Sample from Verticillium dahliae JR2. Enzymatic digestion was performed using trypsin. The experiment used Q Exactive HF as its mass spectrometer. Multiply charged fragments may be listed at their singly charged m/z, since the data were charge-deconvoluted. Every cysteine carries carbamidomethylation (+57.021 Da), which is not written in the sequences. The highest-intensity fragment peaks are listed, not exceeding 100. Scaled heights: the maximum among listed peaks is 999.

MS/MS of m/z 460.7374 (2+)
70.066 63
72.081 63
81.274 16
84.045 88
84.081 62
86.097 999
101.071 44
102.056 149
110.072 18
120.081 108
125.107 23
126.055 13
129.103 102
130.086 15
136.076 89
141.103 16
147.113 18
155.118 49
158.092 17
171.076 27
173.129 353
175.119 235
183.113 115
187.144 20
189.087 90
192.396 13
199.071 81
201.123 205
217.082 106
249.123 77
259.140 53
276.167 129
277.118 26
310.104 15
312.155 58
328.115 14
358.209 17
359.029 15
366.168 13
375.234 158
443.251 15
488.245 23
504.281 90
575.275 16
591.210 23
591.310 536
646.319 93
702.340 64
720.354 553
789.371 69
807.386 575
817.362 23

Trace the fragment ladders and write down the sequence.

Precursor neutral mass is 919.460 Da (m/z 460.7374, charge state 2+).

y ladder from the C-terminus, baseline water + proton = 19.018:
y1 175.119: +156.101 = R
y2 276.167: +101.048 = T
y3 375.234: +99.067 = V
y4 504.281: +129.047 = E
y5 591.310: +87.029 = S
y6 720.354: +129.044 = E
y7 807.386: +87.032 = S
From the end of the y ladder to the whole peptide (MH+): 113.08 = L/I

The peptide assignment is LSESEVTR, for which the calculated mass is 919.461 Da. The mass differences alone cannot distinguish L from I.

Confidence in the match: high, 99%
Marked peaks:
mz,ion
86.097,L/I immonium
807.386,y7
720.354,y6
591.310,y5
173.129,a2
175.119,y1
201.123,b2
375.234,y3
102.056,E immonium
276.167,y2
183.113,b2-H2O
217.082,internal SE
189.087,internal SE-CO
504.281,y4
84.045,E-H2O immonium
199.071,internal SE-H2O
789.371,y7-H2O
702.340,y6-H2O
72.081,V immonium
312.155,b3-H2O
259.140,y2-NH3
358.209,y3-NH3
158.092,y1-NH3